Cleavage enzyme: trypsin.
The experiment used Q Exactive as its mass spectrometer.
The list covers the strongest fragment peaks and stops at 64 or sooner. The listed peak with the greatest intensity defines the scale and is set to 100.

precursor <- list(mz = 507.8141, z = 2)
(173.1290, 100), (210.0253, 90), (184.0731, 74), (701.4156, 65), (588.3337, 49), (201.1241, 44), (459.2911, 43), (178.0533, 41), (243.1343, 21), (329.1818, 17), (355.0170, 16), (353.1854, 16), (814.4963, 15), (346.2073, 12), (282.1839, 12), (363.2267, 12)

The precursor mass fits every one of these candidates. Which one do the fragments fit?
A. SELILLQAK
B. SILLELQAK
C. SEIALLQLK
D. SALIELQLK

Result: B, SILLELQAK.

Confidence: 99%
Peak labels:
a2 173.1290
b2 201.1241
internal-LE 243.1343
y3-NH3 329.1818
y3 346.2073
y4 459.2911
y5 588.3337
y6 701.4156
y7 814.4963